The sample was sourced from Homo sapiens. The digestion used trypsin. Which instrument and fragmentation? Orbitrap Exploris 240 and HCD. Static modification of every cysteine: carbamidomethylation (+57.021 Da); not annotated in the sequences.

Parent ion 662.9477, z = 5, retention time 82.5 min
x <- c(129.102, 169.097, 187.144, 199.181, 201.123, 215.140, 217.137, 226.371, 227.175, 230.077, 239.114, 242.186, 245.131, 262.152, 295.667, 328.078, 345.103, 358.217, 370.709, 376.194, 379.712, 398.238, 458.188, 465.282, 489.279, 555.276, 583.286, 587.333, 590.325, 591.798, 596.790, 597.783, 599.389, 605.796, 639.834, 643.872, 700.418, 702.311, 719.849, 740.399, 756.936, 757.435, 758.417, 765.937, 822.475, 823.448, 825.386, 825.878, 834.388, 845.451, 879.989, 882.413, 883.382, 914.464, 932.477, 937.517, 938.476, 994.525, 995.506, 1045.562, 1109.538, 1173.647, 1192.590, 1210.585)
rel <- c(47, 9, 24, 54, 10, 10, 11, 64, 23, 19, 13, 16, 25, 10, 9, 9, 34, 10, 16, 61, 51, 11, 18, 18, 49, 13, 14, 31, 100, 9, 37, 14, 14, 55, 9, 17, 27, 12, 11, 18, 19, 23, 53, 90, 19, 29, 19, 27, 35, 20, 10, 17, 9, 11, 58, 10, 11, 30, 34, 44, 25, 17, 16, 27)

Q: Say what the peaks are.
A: y2 +SR at 262.152; y3 +N at 376.194; y4 +L at 489.279; y5 +T at 590.325; y5 2+ at 295.667; y7 +PA at 758.417; y7 2+ at 379.712; y8 +S at 845.451; y9 +S at 932.477; y10 +L at 1045.562; y11 +K at 1173.647; y11 2+ at 587.333; y12 2+ +I at 643.872; y13 2+ +L at 700.418; y14 2+ +M at 765.937; y15 2+ +I at 822.475; y16 2+ +D at 879.989; y18 2+ +DN at 994.525; b2 +II at 227.175; b4 +TH at 465.282; b7 +PNF at 823.448; b8 +N(+0.98) at 938.476; b9 +G at 995.506; b10 +N at 1109.538; b10 2+ at 555.276; b11 +T at 1210.585; b11 2+ at 605.796; b13 2+ +LD at 719.849; b15 2+ +ND at 834.388; y7-H2O at 740.399; y7-H2O 2+ at 370.709; y9-H2O at 914.464; y14-H2O 2+ at 756.936; b11-H2O 2+ at 596.790; b15-H2O 2+ at 825.386; b15-NH3 2+ at 825.878; b16-NH3 2+ at 882.413; a2 at 199.181; int PA at 169.097; int IT-CO at 187.144; int LS at 201.123; int IT at 215.140; int IM-CO at 217.137; int DN at 230.077; int TH at 239.114; int IK at 242.186; int IM at 245.131; int DND at 345.103; int IML at 358.217; int LDND at 458.188; y14-H2O 2+ iso1 at 757.435

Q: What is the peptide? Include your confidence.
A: {"IITHPNFN(+0.98)GNTLDNDIMLIKLSSPATLNSR": "fairly high, 95%"}

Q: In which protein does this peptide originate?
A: Trypsin (P00761, Sus scrofa), residues 78 to 107.

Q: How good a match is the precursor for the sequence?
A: Calculated m/z 662.9478 implies an error of -0.2 ppm.

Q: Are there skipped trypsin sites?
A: n = 1; after K20.

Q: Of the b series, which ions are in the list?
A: b2, b4, b7, b8, b9, b10, b11, b13 and b15.